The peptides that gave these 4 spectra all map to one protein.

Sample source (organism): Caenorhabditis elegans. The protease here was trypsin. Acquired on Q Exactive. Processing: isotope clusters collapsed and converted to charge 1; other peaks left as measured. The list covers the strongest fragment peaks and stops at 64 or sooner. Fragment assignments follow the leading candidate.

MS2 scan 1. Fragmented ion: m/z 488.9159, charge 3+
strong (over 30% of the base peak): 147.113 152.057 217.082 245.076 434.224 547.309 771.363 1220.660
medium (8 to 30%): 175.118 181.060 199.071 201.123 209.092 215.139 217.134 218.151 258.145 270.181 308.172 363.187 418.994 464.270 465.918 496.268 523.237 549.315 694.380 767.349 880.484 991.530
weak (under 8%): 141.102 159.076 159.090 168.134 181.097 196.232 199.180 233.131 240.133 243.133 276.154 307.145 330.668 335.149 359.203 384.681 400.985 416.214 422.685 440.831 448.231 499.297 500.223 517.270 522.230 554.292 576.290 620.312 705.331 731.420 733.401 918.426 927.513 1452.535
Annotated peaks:
147.11 → y1 +K
276.15 → y2 +E
363.19 → y3 +S
434.22 → y4 +A
547.31 → y5 +L
694.38 → y6 +F
554.29 → y9++ +REQ
1220.66 → y10 +I
245.08 → b2 +DE
771.36 → b6
918.43 → b7 +F
258.15 → y2-H2O
416.21 → y4-H2O
217.08 → a2
159.08 → internal-AS
215.14 → internal-EI-CO
243.13 → internal-EI
Best match: DEIREQFLASEK - firm

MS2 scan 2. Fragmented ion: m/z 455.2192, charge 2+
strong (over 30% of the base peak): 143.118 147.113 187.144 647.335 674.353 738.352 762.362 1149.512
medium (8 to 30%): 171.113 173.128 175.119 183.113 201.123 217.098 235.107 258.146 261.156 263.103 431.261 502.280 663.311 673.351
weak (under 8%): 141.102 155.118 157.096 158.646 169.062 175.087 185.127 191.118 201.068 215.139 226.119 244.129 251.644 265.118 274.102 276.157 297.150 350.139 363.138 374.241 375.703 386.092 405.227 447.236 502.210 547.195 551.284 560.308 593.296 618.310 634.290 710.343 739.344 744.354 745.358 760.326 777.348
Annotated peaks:
147.11 → y1 +K
261.16 → y2 +N
374.24 → y3 +L
431.26 → y4 +G
560.31 → y5 +E
647.34 → y6 +S
762.36 → y7 +D
263.10 → b2 +FD
244.13 → y2-NH3
744.35 → y7-H2O
235.11 → a2
274.10 → internal-SEG
Best match: FDSEGLNK - firm

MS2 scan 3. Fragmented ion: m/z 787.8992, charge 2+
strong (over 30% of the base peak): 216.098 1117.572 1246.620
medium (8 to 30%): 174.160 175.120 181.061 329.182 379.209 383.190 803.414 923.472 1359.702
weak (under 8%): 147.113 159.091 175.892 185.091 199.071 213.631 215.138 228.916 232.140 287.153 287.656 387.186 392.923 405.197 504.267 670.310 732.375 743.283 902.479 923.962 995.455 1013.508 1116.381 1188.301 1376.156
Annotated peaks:
147.11 → y1 +K
405.20 → y3 +EE
504.27 → y4 +V
732.38 → y6 +DL
803.41 → y7 +A
902.48 → y8 +V
1117.57 → y10 +SQ
1246.62 → y11 +E
1359.70 → y12 +L
216.10 → b2 +SQ
329.18 → b3 +L
387.19 → y3-H2O
1013.51 → y9-NH3
199.07 → b2-NH3
Best match: SQLESQVADLVEEK - firm

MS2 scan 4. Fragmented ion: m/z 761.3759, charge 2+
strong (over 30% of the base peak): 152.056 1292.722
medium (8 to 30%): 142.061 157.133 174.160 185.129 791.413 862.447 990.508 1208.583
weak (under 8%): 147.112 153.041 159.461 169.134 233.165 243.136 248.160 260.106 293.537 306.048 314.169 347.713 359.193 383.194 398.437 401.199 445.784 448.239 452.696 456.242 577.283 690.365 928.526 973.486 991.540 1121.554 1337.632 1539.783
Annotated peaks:
147.11 → y1 +K
248.16 → y2 +T
448.24 → y4 +AE
577.28 → y5 +E
690.37 → y6 +L
791.41 → y7 +T
862.45 → y8 +A
990.51 → y9 +Q
1121.55 → y10 +M
1208.58 → y11 +S
1337.63 → y12 +E
185.13 → b2 +AL
314.17 → b3 +E
401.20 → b4 +S
359.19 → y3-H2O
973.49 → y9-NH3
383.19 → b4-H2O
157.13 → a2
Best match: ALESMQATLEAETK - firm

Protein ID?
Myosin-3 (myo-3, P12844).